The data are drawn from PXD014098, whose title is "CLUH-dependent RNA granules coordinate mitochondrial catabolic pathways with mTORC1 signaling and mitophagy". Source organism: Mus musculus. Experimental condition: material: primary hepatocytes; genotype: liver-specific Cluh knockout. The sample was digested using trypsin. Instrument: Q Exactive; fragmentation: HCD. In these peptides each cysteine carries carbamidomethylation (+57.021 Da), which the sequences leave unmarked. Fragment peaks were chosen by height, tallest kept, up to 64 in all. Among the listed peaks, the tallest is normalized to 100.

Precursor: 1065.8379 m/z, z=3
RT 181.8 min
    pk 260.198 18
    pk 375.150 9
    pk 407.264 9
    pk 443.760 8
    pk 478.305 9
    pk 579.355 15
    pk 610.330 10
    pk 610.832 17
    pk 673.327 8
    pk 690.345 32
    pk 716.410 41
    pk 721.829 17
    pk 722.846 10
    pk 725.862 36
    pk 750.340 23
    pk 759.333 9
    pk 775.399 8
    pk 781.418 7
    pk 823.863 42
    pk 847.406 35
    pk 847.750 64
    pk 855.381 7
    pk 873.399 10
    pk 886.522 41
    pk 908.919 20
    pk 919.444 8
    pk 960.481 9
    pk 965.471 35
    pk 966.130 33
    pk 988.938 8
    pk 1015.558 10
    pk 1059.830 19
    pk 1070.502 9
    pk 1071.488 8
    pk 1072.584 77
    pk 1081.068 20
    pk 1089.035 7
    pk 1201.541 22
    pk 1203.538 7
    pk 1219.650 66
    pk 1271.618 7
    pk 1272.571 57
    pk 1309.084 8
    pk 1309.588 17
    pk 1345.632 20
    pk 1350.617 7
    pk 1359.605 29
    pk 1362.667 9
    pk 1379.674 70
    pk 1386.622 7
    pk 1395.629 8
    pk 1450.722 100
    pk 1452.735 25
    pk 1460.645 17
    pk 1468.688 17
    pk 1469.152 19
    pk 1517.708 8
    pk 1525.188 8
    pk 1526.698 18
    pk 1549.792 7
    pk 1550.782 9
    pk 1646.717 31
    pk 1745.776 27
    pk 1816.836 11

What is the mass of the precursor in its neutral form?
First m/z − 1.00728, then × 3: 3194.492 Da.

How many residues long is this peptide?
Number of residues: 29.

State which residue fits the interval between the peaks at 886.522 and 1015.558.
Difference 129.036, in line with glutamate (E) (residue mass 129.043).

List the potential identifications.
DADPILRCEMASTGEVACFGEGIHTAFLK
Probability correct: 0.99

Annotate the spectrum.
1450.72 -> y13+; 1072.58 -> y10+; 1379.67 -> y12+; 1219.65 -> y11+; 1272.57 -> b11+; 823.86 -> b15++; 716.41 -> y6+; 886.52 -> y8+; 725.86 -> y13++; 965.47 -> y26+++; 690.35 -> y12++; 1646.72 -> b15+; 1359.61 -> b12+; 1745.78 -> b16+; 750.34 -> b14-H2O++; 1201.54 -> b10+; 908.92 -> b17++; 1059.83 -> prec-H2O+++; 260.20 -> y2+; 1309.59 -> b24++ 13C; 721.83 -> b13-H2O++; 1460.65 -> b13+; 579.36 -> y5+; 1816.84 -> b17+; 610.33 -> y11++; 1015.56 -> y9+; 873.40 -> b16++; 407.26 -> y3+; 1070.50 -> b9+; 759.33 -> b14++; 375.15 -> int(STGE); 1550.78 -> y14+ 13C; 478.31 -> y4+; 1362.67 -> y12-NH3+; 1309.08 -> b24++; 775.40 -> y14++; 443.76 -> y8++; 1525.19 -> b28++; 988.94 -> b18++; 1549.79 -> y14+; 1350.62 -> b25-H2O++; 781.42 -> b7+; 1386.62 -> b26-NH3++